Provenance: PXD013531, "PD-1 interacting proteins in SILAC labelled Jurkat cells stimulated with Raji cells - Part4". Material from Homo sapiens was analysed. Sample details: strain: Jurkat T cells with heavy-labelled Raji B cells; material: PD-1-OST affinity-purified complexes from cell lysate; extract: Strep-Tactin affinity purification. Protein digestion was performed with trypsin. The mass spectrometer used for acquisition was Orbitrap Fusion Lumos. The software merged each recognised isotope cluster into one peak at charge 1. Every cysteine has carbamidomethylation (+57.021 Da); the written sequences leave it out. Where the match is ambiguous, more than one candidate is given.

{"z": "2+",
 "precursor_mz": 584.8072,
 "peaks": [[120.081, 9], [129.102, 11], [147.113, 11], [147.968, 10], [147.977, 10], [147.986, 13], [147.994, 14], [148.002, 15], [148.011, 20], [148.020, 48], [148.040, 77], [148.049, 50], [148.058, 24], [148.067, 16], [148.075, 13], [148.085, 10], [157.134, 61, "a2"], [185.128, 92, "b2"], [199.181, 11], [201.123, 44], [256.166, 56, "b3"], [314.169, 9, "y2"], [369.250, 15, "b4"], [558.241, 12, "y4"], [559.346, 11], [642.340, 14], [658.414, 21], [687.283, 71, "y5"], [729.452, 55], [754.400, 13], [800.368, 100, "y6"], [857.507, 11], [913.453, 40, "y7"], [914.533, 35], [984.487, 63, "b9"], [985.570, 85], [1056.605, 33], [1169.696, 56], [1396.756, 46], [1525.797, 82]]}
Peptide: ALALLEDEER(+10.01)
Confidence in the match: 0.99
Mods: a heavy SILAC label on R10
Mass error: -1.1 ppm
Matched intensity: 37%
Bond coverage: 7 of 9
Source protein: Extended synaptotagmin-2 (ESYT2, A0FGR8)
Residues: 163-172
Organism: Homo sapiens
Precursor neutral mass: 1167.600 Da